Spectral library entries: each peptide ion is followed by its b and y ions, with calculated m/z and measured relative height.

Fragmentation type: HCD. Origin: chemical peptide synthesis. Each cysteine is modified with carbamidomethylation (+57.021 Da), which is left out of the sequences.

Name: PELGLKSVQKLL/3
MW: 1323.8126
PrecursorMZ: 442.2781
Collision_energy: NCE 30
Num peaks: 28
132.102 36 y1
227.103 100 b2
245.186 29 y2
300.708 3 y5²⁺
319.697 2 b6²⁺
340.187 24 b3
363.213 10 b7²⁺
373.281 24 y3
397.208 34 b4
408.271 9 y7²⁺
412.747 4 b8²⁺
464.813 4 y8²⁺
476.777 5 b9²⁺
493.324 18 y9²⁺
501.340 19 y4
510.292 21 b5
540.824 17 b10²⁺
549.866 33 y10²⁺
597.366 12 b11²⁺
600.408 8 y5
614.387 21 y11²⁺
638.387 9 b6
687.440 19 y6
725.419 3 b7
815.535 6 y7
824.488 4 b8
952.546 9 b9
985.640 4 y9

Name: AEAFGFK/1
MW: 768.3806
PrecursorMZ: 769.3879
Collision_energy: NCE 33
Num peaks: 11
147.113 41 y1
201.087 59 b2
272.124 69 b3
294.181 49 y2
351.203 100 y3
419.193 8 b4
476.214 18 b5
498.271 71 y4
569.308 69 y5
623.282 7 b6
698.351 10 y6

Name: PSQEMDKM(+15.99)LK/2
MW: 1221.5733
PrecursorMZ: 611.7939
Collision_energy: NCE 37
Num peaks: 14
147.113 100 y1
185.092 73 b2
260.197 33 y2
313.151 36 b3
407.232 44 y3
442.193 43 b4
535.327 52 y4
563.268 35 y9²⁺
650.354 37 y5
688.261 44 b6
781.395 51 y6
816.356 15 b7
910.437 50 y7
1125.528 43 y9

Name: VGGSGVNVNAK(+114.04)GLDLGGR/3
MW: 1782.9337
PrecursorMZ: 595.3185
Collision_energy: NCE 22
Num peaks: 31
157.097 14 b2
175.119 5 y1
214.119 6 b3
289.162 6 y3
301.151 5 b4
358.172 4 b5
402.246 9 y4
457.241 7 b6
465.262 7 y8²⁺
500.780 6 y9²⁺
517.273 18 y5
549.289 6 b11²⁺
557.802 13 y10²⁺
571.283 4 b7
607.336 6 y11²⁺
630.357 4 y6
634.341 4 b13²⁺
664.357 24 y12²⁺
670.352 7 b8
687.378 34 y7
691.855 4 b14²⁺
713.892 6 y13²⁺
742.402 22 y14²⁺
784.395 6 b9
785.918 14 y15²⁺
805.418 4 b17²⁺
814.429 47 y16²⁺
842.940 100 y17²⁺
855.432 6 b10
929.516 4 y8
1114.596 7 y10

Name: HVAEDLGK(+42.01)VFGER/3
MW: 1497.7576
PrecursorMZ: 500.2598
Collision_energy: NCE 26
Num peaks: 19
175.119 7 y1
237.135 7 b2
254.629 5 y4²⁺
304.162 9 y2
361.183 30 y3
389.216 6 y6²⁺
417.727 2 y7²⁺
437.214 3 b4
446.730 18 b8²⁺
496.264 1 b9²⁺
508.251 100 y4
552.241 28 b5
607.320 80 y5
665.325 13 b6
722.347 13 b7
777.425 9 y6
834.447 15 y7
892.452 39 b8
991.521 10 b9

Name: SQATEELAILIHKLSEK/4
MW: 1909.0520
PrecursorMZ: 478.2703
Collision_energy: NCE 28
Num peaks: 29
147.113 4 y1
216.098 19 b2
287.135 7 b3
360.897 4 y9³⁺
363.187 4 y3
371.216 11 y6²⁺
384.576 5 y10³⁺
388.183 7 b4
422.271 4 y11³⁺
427.758 20 y7²⁺
476.271 5 y4
484.300 48 y8²⁺
517.225 12 b5
540.842 58 y9²⁺
541.982 1 y14³⁺
576.361 100 y10²⁺
604.366 9 y5
632.903 32 y11²⁺
646.268 27 b6
697.424 13 y12²⁺
741.425 22 y6
759.352 6 b7
761.946 16 y13²⁺
812.469 3 y14²⁺
830.389 2 b8
854.509 15 y7
967.594 12 y8
1080.678 2 y9
1151.715 1 y10

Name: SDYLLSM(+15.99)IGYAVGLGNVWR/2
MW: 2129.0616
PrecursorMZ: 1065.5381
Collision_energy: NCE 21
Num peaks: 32
175.119 13 y1
361.198 20 y2
366.130 14 b3
460.267 5 y3
479.214 23 b4
574.310 15 y4
592.298 30 b5
631.331 46 y5
679.330 7 b6
744.415 11 y6
769.893 3 y14²⁺
801.437 100 y7
826.365 19 b7
882.977 10 y16²⁺
900.505 38 y8
939.449 41 b8
964.509 9 y17²⁺
971.542 48 y9
996.471 12 b9
1134.605 23 y10
1159.534 22 b10
1191.627 83 y11
1230.571 21 b11
1304.711 27 y12
1329.640 41 b12
1386.661 7 b13
1451.746 14 y13
1499.745 12 b14
1538.778 40 y14
1556.766 5 b15
1651.862 12 y15
1769.878 7 b17

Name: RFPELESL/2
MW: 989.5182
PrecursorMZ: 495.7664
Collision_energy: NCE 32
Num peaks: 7
132.102 58 y1
219.134 61 y2
304.177 12 b2
530.272 80 b4
643.356 65 b5
772.399 100 b6
859.431 28 b7

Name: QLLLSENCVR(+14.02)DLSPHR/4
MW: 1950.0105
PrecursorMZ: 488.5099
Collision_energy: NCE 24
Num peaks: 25
175.119 5 y1
205.119 21 y3²⁺
242.150 16 b2
248.635 5 y4²⁺
305.177 14 y5²⁺
312.178 3 y2
355.234 9 b3
409.231 48 y3
423.216 13 y10³⁺
447.749 10 y7²⁺
466.230 11 y11³⁺
468.318 2 b4
495.241 100 y12³⁺
496.263 16 y4
497.283 31 y8²⁺
532.935 50 y13³⁺
570.630 16 y14³⁺
577.298 35 y9²⁺
609.347 2 y5
634.320 93 y10²⁺
671.843 6 b11²⁺
698.841 34 y11²⁺
724.374 2 y6
742.357 95 y12²⁺
798.899 12 y13²⁺

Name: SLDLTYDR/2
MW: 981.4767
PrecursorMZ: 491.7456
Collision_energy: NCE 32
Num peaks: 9
175.119 25 y1
201.123 40 b2
290.146 3 y2
316.150 27 b3
453.209 15 y3
554.257 38 y4
667.341 36 y5
782.368 100 y6
895.452 1 y7

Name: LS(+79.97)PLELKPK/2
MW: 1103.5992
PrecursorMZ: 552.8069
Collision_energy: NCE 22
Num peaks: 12
244.166 37 y2
281.090 75 b2
372.261 19 y3
412.766 74 y7²⁺
485.345 23 y4
491.227 5 b4
496.265 22 y8²⁺
614.387 19 y5
620.269 7 b5
727.471 14 y6
824.524 100 y7
861.448 11 b7

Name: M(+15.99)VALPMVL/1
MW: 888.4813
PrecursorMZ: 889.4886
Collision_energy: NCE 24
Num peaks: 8
247.111 6 b2
318.148 27 b3
431.232 42 b4
459.264 100 y4
572.348 16 y5
643.385 5 y6
659.326 12 b6
758.394 38 b7

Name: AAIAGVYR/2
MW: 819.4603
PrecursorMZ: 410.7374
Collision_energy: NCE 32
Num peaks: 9
143.081 10 b2
175.119 24 y1
256.166 8 b3
338.182 5 y2
437.251 3 y3
494.272 55 y4
565.309 100 y5
678.393 24 y6
749.430 4 y7

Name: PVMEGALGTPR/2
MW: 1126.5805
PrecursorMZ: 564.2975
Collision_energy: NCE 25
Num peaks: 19
197.128 53 b2
272.172 8 y2
328.169 15 b3
373.219 4 y3
430.241 21 y4
457.212 17 b4
466.237 5 y9²⁺
514.233 3 b5
515.771 1 y10²⁺
543.325 14 y5
585.270 9 b6
614.362 8 y6
671.383 35 y7
698.354 9 b7
755.376 2 b8
800.426 32 y8
856.423 2 b9
931.467 100 y9
1030.535 12 y10